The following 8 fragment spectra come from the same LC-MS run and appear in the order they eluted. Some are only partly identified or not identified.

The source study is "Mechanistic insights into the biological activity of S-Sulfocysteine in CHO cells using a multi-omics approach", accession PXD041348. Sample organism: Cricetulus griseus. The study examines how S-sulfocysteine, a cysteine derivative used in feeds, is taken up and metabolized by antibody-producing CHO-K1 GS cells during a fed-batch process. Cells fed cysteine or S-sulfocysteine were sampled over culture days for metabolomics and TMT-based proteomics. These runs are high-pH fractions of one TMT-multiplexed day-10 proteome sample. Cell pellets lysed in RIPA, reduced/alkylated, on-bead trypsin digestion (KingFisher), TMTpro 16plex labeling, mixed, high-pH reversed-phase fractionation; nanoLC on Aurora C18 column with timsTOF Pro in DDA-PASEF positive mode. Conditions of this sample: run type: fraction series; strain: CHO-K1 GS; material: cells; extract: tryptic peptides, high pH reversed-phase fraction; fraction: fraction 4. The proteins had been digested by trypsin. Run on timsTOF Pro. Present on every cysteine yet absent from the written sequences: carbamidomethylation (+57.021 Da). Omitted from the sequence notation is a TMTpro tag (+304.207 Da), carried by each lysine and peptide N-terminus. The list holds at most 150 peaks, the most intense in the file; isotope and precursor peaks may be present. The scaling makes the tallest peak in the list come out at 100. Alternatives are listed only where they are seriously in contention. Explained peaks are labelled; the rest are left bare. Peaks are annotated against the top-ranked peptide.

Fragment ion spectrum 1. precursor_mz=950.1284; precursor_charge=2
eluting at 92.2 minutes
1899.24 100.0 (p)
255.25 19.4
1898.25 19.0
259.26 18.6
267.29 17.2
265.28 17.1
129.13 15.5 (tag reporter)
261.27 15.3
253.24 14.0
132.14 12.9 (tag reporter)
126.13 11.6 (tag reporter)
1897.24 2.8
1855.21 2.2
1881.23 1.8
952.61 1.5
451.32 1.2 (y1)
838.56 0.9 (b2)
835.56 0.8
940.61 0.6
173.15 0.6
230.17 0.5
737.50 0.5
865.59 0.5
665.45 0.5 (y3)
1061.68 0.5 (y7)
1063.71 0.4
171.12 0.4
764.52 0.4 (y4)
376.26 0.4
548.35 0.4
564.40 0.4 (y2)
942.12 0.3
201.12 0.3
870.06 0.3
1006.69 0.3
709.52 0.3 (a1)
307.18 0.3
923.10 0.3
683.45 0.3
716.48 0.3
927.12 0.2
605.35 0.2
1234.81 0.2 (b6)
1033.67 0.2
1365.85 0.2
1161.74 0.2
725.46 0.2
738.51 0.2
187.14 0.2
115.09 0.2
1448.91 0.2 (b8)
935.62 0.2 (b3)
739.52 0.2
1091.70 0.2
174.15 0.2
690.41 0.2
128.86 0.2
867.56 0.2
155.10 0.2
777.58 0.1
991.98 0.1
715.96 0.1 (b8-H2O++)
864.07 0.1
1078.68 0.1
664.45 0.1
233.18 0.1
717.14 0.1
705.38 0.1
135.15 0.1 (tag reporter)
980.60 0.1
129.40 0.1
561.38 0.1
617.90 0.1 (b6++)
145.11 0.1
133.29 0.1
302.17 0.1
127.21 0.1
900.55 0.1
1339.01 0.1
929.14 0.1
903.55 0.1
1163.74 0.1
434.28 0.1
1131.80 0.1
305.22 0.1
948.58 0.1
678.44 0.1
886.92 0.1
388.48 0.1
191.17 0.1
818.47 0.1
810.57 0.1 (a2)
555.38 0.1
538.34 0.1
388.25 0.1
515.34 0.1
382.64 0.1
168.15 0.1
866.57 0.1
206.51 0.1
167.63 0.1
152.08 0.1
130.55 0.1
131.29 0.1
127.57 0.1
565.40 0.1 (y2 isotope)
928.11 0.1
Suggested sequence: KTPVTVTLK, probability 60%

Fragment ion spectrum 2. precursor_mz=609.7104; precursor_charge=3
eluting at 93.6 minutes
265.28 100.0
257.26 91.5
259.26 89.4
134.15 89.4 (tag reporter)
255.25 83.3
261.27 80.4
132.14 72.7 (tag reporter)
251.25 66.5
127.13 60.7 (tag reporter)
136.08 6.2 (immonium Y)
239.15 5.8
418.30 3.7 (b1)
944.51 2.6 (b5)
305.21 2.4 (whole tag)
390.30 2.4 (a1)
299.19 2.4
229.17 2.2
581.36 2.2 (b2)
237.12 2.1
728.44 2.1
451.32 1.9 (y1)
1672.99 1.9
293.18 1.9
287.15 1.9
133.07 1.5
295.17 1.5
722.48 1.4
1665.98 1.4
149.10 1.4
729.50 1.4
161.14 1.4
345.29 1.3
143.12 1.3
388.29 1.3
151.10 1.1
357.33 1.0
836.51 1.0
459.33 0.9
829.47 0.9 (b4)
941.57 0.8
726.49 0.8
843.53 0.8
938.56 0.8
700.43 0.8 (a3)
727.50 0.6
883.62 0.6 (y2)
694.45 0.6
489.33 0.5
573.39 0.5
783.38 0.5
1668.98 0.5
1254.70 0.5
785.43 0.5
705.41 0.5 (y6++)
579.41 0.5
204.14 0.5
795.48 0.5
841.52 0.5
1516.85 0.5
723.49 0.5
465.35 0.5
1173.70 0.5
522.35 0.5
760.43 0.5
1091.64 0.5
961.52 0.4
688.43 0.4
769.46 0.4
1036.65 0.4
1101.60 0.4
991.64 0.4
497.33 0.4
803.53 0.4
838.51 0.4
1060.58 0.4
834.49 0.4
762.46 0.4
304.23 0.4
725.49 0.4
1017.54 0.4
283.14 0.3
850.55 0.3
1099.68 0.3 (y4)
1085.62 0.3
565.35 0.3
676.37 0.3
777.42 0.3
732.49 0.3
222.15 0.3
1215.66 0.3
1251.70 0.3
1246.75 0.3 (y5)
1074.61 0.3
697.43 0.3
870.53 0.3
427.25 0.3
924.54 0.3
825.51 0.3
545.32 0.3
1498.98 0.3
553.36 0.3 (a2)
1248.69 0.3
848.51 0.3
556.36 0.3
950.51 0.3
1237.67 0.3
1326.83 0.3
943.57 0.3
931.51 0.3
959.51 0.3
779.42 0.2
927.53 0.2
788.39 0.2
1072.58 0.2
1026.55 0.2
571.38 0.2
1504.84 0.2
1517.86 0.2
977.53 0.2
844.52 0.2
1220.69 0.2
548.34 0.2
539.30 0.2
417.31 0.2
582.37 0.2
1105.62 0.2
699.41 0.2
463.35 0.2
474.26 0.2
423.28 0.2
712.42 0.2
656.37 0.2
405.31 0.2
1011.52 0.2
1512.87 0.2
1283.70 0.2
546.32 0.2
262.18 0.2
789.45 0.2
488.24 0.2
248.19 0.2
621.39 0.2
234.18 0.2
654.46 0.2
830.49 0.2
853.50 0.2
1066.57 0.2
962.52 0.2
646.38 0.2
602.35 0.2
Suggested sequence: IYFTDKK, probability 90%
Calculated mass: 1826.1124 Da; Stretches of unproven order: none

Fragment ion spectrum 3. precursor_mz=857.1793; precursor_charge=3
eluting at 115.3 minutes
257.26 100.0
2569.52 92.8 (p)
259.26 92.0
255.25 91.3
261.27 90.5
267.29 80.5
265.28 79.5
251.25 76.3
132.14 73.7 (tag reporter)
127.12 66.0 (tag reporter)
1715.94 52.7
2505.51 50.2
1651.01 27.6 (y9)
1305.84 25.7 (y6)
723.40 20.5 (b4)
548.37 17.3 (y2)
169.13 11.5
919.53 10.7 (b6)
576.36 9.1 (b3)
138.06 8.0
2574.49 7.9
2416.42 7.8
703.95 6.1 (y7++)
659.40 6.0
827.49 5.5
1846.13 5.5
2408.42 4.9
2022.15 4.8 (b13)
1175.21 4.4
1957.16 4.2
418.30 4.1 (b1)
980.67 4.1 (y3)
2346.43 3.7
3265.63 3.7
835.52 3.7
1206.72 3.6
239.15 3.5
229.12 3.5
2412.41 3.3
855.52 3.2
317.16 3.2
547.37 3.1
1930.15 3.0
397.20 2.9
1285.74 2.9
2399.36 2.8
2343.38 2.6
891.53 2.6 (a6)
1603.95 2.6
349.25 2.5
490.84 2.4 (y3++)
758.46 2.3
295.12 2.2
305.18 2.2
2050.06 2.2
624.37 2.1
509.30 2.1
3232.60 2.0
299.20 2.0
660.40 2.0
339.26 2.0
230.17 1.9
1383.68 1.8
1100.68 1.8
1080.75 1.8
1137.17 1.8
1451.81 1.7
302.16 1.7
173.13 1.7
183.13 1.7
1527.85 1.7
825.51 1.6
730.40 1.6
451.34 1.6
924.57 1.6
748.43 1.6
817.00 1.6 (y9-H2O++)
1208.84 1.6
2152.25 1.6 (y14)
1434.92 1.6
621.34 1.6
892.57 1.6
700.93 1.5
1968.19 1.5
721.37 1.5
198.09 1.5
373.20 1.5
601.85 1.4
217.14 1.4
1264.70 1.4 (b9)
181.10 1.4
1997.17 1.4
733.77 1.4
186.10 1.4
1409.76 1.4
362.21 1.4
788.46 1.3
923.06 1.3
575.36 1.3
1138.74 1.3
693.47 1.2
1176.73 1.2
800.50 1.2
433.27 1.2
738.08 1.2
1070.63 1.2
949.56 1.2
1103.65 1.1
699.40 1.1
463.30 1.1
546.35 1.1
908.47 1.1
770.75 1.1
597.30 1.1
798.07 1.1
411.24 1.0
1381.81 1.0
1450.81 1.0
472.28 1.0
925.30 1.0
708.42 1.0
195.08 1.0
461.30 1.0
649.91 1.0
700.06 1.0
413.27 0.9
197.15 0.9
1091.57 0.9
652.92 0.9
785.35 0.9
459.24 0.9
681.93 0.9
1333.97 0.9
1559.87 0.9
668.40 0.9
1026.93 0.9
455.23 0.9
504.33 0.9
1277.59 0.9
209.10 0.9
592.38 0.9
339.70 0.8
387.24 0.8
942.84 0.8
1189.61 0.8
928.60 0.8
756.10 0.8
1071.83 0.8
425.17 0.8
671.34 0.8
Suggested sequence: LSAM(ox)PVPFTPEVKPK, probability 90%
Calculated mass: 2568.5171 Da; Source protein: High-mobility group nucleosome binding domain 5 (Hmgn5, G3I1P6); Species: Cricetulus griseus; Stretches of unproven order: S2-A3, P5-V6, P7-F8, P10-V12, P14-K15

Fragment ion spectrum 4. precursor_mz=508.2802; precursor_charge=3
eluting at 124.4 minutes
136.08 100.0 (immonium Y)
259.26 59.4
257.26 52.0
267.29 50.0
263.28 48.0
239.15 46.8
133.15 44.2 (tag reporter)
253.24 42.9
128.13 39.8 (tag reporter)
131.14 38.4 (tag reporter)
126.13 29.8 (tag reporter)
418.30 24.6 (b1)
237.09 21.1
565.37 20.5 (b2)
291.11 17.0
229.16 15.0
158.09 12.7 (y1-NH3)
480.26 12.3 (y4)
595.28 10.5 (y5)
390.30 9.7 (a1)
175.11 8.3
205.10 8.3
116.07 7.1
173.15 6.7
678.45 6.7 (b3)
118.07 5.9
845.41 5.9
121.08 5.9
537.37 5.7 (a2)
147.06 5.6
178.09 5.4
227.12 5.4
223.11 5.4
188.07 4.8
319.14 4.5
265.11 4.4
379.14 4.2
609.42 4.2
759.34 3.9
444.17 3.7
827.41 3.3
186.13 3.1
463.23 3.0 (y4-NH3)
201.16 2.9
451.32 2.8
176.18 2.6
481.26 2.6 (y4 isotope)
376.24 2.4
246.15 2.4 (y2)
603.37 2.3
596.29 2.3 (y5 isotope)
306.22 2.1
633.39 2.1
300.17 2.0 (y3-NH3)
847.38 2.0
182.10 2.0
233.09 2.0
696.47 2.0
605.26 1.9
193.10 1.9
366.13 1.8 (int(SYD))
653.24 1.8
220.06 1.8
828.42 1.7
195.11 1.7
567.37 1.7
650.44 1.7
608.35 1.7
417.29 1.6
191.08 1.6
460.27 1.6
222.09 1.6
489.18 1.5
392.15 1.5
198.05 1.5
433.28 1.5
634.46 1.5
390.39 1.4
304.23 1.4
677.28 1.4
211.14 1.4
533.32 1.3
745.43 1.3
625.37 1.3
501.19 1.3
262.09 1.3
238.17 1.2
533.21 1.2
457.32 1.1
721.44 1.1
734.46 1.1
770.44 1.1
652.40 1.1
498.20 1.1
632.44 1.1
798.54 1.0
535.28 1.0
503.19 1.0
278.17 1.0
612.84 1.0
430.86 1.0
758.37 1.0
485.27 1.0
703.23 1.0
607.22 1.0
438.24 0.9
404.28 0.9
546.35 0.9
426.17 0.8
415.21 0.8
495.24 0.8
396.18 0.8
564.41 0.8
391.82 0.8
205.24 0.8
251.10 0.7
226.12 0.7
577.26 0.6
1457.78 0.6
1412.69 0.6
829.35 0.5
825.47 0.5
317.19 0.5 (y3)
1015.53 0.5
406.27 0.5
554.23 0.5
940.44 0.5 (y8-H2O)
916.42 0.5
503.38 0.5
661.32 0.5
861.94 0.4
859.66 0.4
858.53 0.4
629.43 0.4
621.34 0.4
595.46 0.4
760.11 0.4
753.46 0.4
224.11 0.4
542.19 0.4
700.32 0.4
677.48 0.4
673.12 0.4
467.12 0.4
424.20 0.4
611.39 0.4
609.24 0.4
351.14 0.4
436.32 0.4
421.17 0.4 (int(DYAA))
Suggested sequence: LFLSYDYAAR, probability 95%
Calculated mass: 1521.8152 Da; Source protein: Prenylcysteine oxidase 1 (Pcyox1, G3HXK8); Species: Cricetulus griseus; Stretches of unproven order: S4-Y5, A9-R10

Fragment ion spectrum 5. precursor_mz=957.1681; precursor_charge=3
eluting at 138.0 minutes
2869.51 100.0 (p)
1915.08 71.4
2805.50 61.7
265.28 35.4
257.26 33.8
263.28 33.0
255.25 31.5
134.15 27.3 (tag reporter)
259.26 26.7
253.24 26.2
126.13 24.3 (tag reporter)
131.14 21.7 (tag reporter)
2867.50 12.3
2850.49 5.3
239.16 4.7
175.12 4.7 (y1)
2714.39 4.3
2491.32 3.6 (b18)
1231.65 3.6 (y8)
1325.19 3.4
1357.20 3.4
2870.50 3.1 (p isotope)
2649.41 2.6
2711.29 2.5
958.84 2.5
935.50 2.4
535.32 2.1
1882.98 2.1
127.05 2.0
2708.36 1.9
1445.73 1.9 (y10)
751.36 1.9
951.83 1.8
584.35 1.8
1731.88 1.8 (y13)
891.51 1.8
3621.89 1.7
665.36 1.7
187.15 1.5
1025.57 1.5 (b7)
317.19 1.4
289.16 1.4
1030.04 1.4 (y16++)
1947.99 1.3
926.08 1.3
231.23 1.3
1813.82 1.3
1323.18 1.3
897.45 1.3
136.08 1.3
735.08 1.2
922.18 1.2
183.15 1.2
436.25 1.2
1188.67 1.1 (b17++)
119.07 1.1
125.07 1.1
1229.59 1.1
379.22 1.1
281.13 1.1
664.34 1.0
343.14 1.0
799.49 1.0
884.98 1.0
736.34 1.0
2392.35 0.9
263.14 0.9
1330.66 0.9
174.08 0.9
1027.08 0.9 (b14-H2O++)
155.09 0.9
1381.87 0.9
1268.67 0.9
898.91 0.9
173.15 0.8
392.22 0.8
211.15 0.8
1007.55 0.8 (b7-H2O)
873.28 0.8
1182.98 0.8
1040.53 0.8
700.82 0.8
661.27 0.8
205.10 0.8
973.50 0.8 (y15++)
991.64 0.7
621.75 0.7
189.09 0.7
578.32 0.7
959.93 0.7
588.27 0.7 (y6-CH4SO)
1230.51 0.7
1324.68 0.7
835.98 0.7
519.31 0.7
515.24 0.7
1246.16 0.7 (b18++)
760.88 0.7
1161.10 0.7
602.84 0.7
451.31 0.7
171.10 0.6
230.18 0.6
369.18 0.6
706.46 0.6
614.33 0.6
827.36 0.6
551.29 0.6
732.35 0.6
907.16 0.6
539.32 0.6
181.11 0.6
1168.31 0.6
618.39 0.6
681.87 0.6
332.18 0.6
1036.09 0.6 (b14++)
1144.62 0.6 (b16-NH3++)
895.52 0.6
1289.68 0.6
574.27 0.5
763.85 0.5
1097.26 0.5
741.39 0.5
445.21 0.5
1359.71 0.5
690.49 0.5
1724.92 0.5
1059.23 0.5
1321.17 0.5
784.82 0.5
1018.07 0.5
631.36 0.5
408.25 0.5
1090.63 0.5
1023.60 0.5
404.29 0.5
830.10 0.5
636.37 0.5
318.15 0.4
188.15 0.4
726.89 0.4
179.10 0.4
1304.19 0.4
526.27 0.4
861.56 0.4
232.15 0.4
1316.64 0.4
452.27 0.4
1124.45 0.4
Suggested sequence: STGNFLTLSQAVDKFSADGM(ox)R, probability 90%
Calculated mass: 2868.4937 Da; Stretches of unproven order: S1-F5, S9-A11, V12-D13, F15-A17, G19-M20

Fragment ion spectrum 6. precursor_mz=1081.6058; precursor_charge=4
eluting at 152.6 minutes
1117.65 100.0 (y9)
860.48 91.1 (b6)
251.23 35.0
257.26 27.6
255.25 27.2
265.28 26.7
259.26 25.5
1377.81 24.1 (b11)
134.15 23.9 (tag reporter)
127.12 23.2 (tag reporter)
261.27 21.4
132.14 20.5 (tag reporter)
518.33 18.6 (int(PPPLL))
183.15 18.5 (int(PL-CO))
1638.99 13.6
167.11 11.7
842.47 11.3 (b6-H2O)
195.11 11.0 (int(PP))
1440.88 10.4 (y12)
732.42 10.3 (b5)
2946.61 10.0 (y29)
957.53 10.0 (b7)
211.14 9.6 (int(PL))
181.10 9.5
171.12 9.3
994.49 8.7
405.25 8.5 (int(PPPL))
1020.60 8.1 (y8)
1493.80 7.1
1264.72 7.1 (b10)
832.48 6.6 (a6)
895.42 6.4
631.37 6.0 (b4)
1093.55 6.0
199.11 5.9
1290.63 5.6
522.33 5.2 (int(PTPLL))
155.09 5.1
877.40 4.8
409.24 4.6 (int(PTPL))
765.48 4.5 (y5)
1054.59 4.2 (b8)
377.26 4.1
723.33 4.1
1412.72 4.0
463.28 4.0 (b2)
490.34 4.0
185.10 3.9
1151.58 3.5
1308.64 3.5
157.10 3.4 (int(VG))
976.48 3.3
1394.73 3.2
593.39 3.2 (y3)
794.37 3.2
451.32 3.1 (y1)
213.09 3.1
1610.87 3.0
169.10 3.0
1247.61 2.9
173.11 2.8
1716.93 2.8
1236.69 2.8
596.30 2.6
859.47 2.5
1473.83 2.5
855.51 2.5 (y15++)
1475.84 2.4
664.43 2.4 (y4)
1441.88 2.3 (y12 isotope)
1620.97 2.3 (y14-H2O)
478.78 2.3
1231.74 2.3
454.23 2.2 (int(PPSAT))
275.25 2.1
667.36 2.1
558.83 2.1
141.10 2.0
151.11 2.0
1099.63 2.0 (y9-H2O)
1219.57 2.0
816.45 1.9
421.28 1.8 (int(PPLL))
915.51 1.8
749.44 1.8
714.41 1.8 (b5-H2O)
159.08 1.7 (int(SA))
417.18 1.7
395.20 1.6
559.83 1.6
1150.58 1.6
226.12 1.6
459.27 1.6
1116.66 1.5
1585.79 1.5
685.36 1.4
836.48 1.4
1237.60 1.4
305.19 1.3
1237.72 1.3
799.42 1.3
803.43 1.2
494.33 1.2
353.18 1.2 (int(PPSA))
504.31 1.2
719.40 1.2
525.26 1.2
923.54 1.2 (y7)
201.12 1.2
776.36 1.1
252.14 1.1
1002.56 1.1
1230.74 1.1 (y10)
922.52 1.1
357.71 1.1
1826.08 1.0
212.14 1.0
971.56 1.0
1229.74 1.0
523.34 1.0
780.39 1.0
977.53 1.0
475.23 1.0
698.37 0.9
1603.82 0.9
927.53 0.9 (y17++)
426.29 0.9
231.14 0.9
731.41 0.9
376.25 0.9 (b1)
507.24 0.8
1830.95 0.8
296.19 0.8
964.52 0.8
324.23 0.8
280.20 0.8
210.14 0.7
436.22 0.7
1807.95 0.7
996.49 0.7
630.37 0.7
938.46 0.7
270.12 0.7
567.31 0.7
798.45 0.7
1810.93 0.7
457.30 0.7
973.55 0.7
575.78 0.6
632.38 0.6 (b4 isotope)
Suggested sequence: ASPATQPPPLLPPSATGPDATVVGSAPTPLLPPSATAAAK, probability 90%
Calculated mass: 4322.4023 Da; Source protein: KH domain-containing, RNA-binding, signal transduction-associated protein 1 (Khdrbs1, G3H953); Species: Cricetulus griseus; Stretches of unproven order: P3-A4, P9-L10, P12-V23, G24-S25, A26-T28, P29-L30, S34-A35

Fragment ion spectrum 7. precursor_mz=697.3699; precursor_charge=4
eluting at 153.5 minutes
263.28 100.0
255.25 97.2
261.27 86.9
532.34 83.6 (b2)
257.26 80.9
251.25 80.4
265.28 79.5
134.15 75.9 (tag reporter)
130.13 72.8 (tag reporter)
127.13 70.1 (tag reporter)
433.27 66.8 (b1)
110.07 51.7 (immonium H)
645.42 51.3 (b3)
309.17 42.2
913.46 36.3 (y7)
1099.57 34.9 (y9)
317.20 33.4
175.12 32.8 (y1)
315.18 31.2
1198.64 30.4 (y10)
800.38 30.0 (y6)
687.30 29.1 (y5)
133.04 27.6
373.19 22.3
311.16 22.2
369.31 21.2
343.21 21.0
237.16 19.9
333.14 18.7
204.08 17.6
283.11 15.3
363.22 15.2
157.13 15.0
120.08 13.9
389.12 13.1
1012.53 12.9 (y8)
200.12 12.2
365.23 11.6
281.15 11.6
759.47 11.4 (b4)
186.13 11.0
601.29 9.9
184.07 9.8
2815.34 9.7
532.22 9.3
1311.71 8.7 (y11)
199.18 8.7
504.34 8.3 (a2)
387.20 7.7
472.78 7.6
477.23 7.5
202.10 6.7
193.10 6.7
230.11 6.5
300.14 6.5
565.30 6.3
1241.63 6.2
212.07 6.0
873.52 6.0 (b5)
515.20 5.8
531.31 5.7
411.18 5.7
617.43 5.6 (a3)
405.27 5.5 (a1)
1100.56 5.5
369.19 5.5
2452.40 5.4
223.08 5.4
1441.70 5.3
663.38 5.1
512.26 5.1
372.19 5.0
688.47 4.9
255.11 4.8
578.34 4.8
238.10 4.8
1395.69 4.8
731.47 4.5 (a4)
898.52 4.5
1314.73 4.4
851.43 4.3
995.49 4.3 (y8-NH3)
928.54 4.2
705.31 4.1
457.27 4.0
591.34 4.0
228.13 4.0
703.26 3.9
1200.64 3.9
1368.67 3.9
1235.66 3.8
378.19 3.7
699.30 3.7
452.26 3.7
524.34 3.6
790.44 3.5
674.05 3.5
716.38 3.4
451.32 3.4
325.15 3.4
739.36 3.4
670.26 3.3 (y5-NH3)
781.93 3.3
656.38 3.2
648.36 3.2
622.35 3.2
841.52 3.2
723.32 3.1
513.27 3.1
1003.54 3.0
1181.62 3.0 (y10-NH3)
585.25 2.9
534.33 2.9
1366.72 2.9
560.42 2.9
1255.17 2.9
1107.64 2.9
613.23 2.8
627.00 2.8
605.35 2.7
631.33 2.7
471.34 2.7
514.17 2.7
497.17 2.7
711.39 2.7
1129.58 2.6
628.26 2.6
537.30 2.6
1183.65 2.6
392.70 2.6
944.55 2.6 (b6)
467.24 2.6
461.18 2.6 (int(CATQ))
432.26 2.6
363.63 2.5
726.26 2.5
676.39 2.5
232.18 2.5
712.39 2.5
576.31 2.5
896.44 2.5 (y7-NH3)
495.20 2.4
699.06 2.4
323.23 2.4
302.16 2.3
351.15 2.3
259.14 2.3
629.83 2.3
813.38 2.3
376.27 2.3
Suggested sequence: QVINNACATQAIVSVLLNCTHR, probability 99%
Calculated mass: 2785.4652 Da; Source protein: Ubiquitin carboxyl-terminal hydrolase (Uchl5, G3HUN1); Species: Cricetulus griseus; Stretches of unproven order: C7-A11, N18-H21

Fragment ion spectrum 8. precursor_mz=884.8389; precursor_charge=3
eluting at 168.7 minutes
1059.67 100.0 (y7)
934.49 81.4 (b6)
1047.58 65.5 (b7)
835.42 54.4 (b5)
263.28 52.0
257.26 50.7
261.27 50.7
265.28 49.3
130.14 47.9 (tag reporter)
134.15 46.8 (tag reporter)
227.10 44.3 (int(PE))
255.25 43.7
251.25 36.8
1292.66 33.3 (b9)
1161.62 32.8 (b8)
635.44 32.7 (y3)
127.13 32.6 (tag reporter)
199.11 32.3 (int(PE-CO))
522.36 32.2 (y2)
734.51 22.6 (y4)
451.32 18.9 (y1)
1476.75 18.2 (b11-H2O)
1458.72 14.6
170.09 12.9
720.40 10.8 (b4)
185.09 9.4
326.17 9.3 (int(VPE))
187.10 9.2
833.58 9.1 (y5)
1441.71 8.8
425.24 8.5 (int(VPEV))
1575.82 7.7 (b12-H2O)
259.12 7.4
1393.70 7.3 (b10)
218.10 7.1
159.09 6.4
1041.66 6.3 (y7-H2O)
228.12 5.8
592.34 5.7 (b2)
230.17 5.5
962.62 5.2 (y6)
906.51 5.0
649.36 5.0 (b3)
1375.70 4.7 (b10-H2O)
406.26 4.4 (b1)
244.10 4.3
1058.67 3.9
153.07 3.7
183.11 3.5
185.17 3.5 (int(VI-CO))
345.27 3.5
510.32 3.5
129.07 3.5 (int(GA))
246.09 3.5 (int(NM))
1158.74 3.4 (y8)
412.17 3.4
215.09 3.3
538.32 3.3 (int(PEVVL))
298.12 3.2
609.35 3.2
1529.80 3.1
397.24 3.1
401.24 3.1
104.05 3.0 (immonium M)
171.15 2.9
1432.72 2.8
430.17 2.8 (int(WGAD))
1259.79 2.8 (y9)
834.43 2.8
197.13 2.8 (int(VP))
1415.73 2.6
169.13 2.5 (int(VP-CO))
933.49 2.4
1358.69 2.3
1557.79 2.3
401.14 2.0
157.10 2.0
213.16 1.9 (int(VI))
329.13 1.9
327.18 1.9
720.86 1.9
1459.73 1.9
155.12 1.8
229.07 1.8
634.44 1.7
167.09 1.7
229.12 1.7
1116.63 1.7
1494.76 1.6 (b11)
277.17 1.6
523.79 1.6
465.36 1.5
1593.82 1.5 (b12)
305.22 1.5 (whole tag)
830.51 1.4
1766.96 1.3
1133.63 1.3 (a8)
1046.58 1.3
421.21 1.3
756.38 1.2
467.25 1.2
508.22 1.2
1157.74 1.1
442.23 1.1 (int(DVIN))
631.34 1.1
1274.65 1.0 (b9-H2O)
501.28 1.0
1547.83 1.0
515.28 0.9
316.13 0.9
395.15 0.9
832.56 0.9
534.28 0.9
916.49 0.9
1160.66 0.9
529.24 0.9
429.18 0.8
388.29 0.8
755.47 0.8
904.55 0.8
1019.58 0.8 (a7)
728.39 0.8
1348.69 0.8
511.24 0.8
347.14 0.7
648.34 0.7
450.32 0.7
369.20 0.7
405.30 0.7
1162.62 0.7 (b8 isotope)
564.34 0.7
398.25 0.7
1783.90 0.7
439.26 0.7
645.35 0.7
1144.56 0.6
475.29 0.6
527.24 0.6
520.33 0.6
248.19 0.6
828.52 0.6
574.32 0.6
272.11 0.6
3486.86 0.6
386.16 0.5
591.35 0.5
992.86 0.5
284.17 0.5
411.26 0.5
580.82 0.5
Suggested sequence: TWGADVINMTTVPEVVLAK, probability 99%
Calculated mass: 2651.4854 Da; Source protein: S-methyl-5'-thioadenosine phosphorylase (MTAP, G3I0I7); Species: Cricetulus griseus; Stretches of unproven order: none